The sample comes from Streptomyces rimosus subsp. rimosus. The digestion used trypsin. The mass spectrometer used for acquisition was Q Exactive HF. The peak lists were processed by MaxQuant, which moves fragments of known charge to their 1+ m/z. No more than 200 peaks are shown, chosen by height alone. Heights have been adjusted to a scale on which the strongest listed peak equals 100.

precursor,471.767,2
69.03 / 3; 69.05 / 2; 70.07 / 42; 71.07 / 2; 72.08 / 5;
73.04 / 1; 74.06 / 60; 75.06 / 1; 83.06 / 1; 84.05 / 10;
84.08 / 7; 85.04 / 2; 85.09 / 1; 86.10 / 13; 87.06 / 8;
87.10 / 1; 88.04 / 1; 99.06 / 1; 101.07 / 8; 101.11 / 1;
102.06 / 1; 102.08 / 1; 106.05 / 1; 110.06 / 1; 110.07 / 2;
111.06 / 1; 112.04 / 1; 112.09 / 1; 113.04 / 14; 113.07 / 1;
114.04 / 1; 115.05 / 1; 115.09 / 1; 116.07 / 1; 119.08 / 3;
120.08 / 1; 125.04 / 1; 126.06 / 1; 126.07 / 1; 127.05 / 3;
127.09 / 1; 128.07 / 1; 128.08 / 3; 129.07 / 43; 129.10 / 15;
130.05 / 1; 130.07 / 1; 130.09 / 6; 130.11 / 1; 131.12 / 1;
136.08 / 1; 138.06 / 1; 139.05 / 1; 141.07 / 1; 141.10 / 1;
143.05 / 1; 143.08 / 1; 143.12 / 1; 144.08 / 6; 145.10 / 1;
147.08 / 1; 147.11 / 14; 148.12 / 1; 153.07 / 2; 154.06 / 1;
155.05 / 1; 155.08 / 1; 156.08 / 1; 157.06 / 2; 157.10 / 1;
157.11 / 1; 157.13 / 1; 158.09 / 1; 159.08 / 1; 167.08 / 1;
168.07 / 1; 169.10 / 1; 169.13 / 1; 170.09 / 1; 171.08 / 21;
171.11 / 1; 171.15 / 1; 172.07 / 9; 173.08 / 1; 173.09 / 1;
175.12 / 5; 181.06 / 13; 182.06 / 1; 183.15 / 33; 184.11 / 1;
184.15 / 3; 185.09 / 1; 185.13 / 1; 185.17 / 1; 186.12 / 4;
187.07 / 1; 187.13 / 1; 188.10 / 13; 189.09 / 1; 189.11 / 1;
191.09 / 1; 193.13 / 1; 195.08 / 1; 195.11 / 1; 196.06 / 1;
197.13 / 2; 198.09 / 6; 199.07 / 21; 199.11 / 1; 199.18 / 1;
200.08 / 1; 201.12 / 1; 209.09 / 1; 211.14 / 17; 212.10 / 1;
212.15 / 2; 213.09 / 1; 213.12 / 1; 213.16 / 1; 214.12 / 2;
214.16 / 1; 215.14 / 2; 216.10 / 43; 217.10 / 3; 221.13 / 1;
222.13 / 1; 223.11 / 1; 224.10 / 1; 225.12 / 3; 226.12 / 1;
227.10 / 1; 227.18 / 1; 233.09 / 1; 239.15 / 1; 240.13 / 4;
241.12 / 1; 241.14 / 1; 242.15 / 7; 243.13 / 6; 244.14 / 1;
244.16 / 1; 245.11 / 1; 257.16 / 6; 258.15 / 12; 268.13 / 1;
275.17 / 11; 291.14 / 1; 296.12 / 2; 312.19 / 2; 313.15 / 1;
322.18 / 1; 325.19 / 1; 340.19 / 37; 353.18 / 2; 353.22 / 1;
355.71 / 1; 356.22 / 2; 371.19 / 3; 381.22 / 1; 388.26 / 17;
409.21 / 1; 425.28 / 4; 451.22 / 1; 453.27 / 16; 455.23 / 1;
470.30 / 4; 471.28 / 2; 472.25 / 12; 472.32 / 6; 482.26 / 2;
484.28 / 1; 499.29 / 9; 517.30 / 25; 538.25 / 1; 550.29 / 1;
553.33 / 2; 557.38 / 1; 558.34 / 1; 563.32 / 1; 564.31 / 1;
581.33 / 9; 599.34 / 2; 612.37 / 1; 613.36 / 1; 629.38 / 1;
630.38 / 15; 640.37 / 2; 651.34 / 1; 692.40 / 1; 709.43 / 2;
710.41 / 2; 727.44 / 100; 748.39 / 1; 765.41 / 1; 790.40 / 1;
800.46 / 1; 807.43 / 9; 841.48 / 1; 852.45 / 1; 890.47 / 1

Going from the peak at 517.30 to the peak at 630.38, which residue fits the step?
The spacing of 113.08 matches leucine or isoleucine (L/I), whose residue mass is 113.08.

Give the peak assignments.
y1 = 147.11, y2 = 275.17, y3 = 388.26, y4 = 517.30, y5 = 630.38, y6 = 727.44, y7 = 841.48, b2 = 216.10, b3 = 313.15, y1-H2O = 129.10, y1-NH3 = 130.09, y2-H2O = 257.16, y2-NH3 = 258.15, y4-H2O = 499.29, y5-H2O = 612.37, y6-H2O = 709.43, y6-NH3 = 710.41, y6-NH3(2+) = 355.71, b2-H2O = 198.09, b2-NH3 = 199.07, b3-NH3 = 296.12, b4-NH3 = 409.21, b5-NH3 = 538.25, b6-NH3 = 651.34, a1 = 74.06, a2 = 188.10, int PI-CO = 183.15, int NP-CO = 184.11, int PI = 211.14, int NP = 212.10, int LQ-CO = 214.16, int IE-CO = 215.14, int IE-H2O = 225.12, int LQ = 242.15, int IE = 243.13, int PIE-H2O = 322.18, int NPI = 325.19, int PIE = 340.19, int ELQ-H2O = 353.18, int IEL = 356.22, int ELQ = 371.19, int PIEL = 453.27, int IELQ = 484.28, int PIELQ = 581.33, imm. P = 70.07, imm. E-H2O = 84.05, imm. K-NH3 = 84.08, imm. L/I = 86.10, imm. N = 87.06, imm. Q = 101.07, imm. K = 101.11, imm. E = 102.06, imm. P isotope = 71.07, a1 isotope = 75.06, imm. K-NH3 isotope = 85.09, imm. L/I isotope = 87.10, imm. Q isotope = 102.08, y1 isotope = 148.12, int PI-CO isotope = 184.15, a2 isotope = 189.11, b2-NH3 isotope = 200.08, int PI isotope = 212.15, b2 isotope = 217.10, int IE isotope = 244.14

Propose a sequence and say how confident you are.
TNPIELQK 99%